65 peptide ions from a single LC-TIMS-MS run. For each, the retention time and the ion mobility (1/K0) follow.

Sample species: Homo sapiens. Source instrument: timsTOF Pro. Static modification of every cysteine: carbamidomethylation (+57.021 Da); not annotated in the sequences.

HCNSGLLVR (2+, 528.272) RT 20.3 min; 1/K0 = 0.864
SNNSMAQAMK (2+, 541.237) RT 18.2 min; 1/K0 = 0.847
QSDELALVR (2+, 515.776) RT 42.0 min; 1/K0 = 0.862
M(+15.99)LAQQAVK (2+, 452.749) RT 16.0 min; 1/K0 = 0.812
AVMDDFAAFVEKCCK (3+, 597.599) RT 71.8 min; 1/K0 = 0.884
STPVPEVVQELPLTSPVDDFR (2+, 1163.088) RT 92.3 min; 1/K0 = 1.247
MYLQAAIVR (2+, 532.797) RT 52.3 min; 1/K0 = 0.878
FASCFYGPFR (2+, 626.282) RT 61.8 min; 1/K0 = 0.910
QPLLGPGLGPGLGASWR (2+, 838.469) RT 77.5 min; 1/K0 = 1.074
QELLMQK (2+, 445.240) RT 30.1 min; 1/K0 = 0.800
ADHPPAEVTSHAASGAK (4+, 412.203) RT 17.9 min; 1/K0 = 0.764
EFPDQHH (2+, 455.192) RT 11.6 min; 1/K0 = 0.788
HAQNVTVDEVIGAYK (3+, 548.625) RT 50.7 min; 1/K0 = 0.858
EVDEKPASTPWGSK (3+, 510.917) RT 32.0 min; 1/K0 = 0.825
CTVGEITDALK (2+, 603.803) RT 52.5 min; 1/K0 = 0.940
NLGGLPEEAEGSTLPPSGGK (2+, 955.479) RT 52.7 min; 1/K0 = 1.127
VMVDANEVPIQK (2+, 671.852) RT 46.9 min; 1/K0 = 0.973
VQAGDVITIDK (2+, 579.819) RT 44.4 min; 1/K0 = 0.877
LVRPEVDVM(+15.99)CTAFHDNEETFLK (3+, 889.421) RT 61.2 min; 1/K0 = 1.053
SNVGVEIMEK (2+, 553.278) RT 40.9 min; 1/K0 = 0.870
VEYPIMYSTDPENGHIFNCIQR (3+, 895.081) RT 70.8 min; 1/K0 = 0.977
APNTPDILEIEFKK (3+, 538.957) RT 64.0 min; 1/K0 = 0.812
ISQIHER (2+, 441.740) RT 2.2 min; 1/K0 = 0.802
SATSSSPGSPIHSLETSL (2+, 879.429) RT 64.4 min; 1/K0 = 1.101
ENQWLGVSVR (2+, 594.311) RT 53.5 min; 1/K0 = 0.902
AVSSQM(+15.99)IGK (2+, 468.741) RT 14.2 min; 1/K0 = 0.792
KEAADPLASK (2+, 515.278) RT 16.0 min; 1/K0 = 0.829
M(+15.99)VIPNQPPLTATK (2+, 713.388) RT 46.0 min; 1/K0 = 0.993
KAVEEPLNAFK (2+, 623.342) RT 38.0 min; 1/K0 = 0.975
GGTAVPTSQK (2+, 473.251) RT 10.9 min; 1/K0 = 0.803
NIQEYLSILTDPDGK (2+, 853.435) RT 89.3 min; 1/K0 = 1.082
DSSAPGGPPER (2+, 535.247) RT 19.0 min; 1/K0 = 0.822
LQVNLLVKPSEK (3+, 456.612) RT 48.7 min; 1/K0 = 0.786
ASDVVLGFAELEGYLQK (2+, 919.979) RT 97.2 min; 1/K0 = 1.096
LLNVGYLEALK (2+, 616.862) RT 74.5 min; 1/K0 = 0.937
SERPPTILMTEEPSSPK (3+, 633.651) RT 46.2 min; 1/K0 = 0.877
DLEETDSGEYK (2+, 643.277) RT 29.8 min; 1/K0 = 0.917
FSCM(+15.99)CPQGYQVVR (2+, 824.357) RT 41.5 min; 1/K0 = 1.026
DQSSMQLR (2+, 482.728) RT 24.7 min; 1/K0 = 0.818
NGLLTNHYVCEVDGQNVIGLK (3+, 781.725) RT 67.1 min; 1/K0 = 1.014
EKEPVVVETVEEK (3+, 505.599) RT 36.1 min; 1/K0 = 0.831
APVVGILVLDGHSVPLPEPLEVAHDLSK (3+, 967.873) RT 97.7 min; 1/K0 = 1.134
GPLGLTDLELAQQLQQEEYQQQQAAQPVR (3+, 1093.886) RT 87.1 min; 1/K0 = 1.094
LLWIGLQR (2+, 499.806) RT 70.7 min; 1/K0 = 0.850
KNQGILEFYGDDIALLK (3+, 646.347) RT 82.6 min; 1/K0 = 0.866
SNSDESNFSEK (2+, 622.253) RT 16.3 min; 1/K0 = 0.877
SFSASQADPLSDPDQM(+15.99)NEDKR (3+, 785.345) RT 41.9 min; 1/K0 = 0.912
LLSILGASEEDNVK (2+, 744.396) RT 62.3 min; 1/K0 = 1.028
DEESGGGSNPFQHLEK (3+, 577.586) RT 41.5 min; 1/K0 = 0.777
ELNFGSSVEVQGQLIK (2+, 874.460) RT 68.8 min; 1/K0 = 1.132
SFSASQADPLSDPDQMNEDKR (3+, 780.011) RT 47.4 min; 1/K0 = 0.941
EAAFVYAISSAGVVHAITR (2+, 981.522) RT 76.8 min; 1/K0 = 1.277
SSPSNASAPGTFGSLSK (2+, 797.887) RT 40.0 min; 1/K0 = 1.045
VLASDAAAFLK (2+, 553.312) RT 59.6 min; 1/K0 = 0.893
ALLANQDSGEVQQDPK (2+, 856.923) RT 35.1 min; 1/K0 = 1.059
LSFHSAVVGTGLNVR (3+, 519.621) RT 54.1 min; 1/K0 = 0.817
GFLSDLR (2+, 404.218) RT 51.2 min; 1/K0 = 0.781
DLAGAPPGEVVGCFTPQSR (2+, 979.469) RT 65.2 min; 1/K0 = 1.140
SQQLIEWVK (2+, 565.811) RT 56.8 min; 1/K0 = 0.885
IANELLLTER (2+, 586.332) RT 52.3 min; 1/K0 = 0.900
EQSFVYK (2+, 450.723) RT 28.2 min; 1/K0 = 0.814
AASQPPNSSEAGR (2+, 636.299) RT 13.3 min; 1/K0 = 0.885
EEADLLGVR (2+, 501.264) RT 45.7 min; 1/K0 = 0.852
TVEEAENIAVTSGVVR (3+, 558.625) RT 53.9 min; 1/K0 = 0.865
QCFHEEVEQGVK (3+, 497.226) RT 27.1 min; 1/K0 = 0.850